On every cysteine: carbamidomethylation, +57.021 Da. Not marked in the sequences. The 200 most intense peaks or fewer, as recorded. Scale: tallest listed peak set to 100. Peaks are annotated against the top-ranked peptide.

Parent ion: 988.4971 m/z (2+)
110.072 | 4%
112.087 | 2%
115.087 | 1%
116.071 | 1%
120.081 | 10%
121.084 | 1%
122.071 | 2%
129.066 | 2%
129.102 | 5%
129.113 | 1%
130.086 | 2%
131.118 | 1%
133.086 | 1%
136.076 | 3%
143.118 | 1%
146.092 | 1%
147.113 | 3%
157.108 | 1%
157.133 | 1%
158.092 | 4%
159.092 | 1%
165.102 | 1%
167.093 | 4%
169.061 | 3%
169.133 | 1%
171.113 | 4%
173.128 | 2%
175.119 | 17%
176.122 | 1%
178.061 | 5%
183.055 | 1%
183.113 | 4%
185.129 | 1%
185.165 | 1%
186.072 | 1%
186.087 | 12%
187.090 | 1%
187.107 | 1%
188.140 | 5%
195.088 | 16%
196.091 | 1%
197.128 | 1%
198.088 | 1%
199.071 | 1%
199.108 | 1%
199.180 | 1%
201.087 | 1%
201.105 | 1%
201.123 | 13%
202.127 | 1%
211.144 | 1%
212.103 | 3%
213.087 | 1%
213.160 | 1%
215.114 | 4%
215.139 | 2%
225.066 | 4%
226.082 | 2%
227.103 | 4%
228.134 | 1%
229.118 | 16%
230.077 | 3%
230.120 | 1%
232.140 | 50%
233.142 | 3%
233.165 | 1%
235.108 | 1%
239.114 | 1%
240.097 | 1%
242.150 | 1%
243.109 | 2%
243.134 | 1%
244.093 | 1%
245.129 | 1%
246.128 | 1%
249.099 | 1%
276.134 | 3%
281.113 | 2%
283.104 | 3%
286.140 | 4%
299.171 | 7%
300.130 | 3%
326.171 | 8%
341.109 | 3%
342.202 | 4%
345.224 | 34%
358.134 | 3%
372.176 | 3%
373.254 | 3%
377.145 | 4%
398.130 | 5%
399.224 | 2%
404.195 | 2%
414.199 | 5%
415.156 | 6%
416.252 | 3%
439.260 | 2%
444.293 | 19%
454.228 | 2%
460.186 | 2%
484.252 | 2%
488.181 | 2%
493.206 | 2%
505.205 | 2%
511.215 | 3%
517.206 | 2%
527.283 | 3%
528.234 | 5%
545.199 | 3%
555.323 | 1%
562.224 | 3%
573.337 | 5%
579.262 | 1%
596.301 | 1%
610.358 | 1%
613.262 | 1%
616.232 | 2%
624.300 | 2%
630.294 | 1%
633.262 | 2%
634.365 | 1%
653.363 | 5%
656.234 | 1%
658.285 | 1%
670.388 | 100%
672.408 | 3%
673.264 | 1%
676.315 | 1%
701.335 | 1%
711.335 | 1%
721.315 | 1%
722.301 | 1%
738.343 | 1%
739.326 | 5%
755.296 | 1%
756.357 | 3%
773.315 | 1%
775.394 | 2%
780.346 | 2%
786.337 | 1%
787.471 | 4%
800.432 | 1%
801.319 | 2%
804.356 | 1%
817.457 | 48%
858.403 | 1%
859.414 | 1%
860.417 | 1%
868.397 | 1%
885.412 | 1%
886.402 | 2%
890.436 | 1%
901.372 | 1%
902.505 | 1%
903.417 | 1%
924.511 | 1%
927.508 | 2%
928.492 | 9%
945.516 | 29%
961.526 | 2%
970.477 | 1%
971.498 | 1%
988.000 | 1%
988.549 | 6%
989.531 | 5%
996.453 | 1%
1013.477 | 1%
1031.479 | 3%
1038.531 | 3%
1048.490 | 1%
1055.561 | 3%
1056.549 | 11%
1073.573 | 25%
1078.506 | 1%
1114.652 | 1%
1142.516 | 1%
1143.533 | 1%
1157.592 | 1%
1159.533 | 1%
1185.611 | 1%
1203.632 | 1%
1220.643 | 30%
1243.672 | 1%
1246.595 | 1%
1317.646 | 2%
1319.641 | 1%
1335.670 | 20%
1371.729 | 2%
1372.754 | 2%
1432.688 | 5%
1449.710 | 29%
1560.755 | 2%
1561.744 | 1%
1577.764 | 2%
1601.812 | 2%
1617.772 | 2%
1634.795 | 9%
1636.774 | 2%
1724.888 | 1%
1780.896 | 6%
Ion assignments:
imm(R-NH3)	112.087
imm(F)	120.081
imm(F) M+1	121.084
imm(R)	129.113
int(IG-CO)	143.118
y1-H2O	157.108
y1-NH3	158.092
int(IG)	171.113
y1	175.119
y1 M+1	176.122
int(VI-CO)	185.165
int(GQ)	186.087
int(GQ) M+1	187.090
int(PE-CO)	199.108
a2	201.123
a2 M+1	202.127
int(VI)	213.160
y2-NH3	215.114
int(PE)	227.103
b2	229.118
int(ND)	230.077
b2 M+1	230.120
y2	232.140
y2 M+1	233.142
int(QN)	243.109
int(FP)	245.129
int(FQ)	276.134
int(DIG)	286.140
int(IGQ)	299.171
int(GQN)	300.130
int(PEV)	326.171
b3	342.202
y3	345.224
int(QND)	358.134
int(NDF)	377.145
b4	399.224
int(FQQ)	404.195
int(DIGQ)	414.199
int(GQND)	415.156
y4	444.293
int(QNDF)	505.205
b5	527.283
y5-H2O	555.323
y5	573.337
b6-NH3	624.300
y6-NH3	653.363
y6	670.388
b7-H2O	738.343
b7-NH3	739.326
b7	756.357
y7-NH3	800.432
y7	817.457
b8-H2O	885.412
b8-NH3	886.402
b8	903.417
y8-H2O	927.508
y8-NH3	928.492
y8	945.516
b9-H2O	1013.477
b9	1031.479
y9-H2O	1055.561
y9-NH3	1056.549
y9	1073.573
b10-NH3	1142.516
b10	1159.533
y10	1220.643
y11	1335.670
y12-NH3	1432.688
y12	1449.710
y13-NH3	1560.755
y13	1577.764
y14-NH3	1617.772
y14	1634.795
Call: LDIGQNDFQQFPEVIGR (prob. 99%)
Mods: none
Elemental formula: C88H134N24O28
Precursor error: -0.1 ppm
Share of listed intensity explained: 73%
Neutral mass: 1974.980 Da

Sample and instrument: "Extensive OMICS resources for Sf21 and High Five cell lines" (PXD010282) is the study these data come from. Species listed for the study: Spodoptera frugiperda and Trichoplusia ni. Sample conditions: strain: Sf21; material: cells; extract: tryptic peptides, high pH reversed-phase prefractionated; method: MaxQuant Andromeda peak list, HCD FTMS. Enzymatic digestion was performed using trypsin. The software merged each recognised isotope cluster into one peak at charge 1.